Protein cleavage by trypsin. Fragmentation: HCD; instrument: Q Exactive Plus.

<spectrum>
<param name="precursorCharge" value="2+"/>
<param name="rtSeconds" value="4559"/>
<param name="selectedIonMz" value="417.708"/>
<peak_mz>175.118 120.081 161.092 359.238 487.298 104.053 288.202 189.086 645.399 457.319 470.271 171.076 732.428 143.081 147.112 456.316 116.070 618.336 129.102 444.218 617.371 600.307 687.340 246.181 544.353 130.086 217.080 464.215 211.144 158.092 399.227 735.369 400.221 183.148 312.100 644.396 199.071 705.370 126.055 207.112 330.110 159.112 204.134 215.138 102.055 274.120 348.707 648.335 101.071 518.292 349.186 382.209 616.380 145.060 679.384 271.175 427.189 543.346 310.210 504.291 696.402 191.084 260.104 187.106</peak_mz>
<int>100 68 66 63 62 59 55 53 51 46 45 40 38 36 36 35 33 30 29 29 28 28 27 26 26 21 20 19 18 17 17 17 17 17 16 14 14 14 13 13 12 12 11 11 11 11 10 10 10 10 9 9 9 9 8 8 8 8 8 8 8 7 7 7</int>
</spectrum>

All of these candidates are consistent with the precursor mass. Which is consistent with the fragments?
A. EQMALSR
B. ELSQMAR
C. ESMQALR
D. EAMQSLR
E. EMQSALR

ESMQALR (C). A count of matched b and y ions gives 2 for A, 2 for B, 7 for C, 3 for D and 4 for E.

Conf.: 0.90
Annotated peaks: y(1) at 175.118, y(3) at 359.238, y(4) at 487.298, immonium M at 104.053, y(2) at 288.202, a(2) at 189.086, y(4)-NH3 at 470.271, y(5) at 618.336, b(2) at 217.080, y(1)-NH3 at 158.092, b(2)-H2O at 199.071, y(6) at 705.370, b(3)-H2O at 330.110, a(1) at 102.055, immonium Q at 101.071, y(2)-NH3 at 271.175